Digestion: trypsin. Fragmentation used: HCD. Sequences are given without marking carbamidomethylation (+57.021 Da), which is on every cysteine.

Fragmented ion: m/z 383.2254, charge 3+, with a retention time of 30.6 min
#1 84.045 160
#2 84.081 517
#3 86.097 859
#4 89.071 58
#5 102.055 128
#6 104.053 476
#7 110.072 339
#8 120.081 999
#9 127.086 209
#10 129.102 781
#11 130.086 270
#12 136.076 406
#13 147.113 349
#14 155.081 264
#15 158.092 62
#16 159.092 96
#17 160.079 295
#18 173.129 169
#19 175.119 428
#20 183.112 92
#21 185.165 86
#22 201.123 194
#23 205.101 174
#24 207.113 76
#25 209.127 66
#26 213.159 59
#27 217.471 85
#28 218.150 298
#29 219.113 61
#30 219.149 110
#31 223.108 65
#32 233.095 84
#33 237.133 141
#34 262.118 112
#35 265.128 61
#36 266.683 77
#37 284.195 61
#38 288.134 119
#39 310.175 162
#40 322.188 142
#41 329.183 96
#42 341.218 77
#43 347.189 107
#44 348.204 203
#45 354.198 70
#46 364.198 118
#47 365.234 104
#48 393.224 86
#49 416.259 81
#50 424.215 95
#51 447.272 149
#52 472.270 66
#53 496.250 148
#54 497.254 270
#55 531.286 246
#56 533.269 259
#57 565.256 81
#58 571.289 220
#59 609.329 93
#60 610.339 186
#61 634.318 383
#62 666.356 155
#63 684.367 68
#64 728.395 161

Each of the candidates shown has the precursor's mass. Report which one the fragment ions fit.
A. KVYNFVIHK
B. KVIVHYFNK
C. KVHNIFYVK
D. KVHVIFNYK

Option D: KVHVIFNYK.

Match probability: 99%
Assignments:
mz,ion
147.11,y1
310.18,y2
424.22,y3
571.29,y4
684.37,y5
365.23,b3
129.10,y1-H2O
130.09,y1-NH3
348.20,b3-NH3
447.27,b4-NH3
84.08,imm(K-NH3)
86.10,imm(L/I)
110.07,imm(H)
120.08,imm(F)
136.08,imm(Y)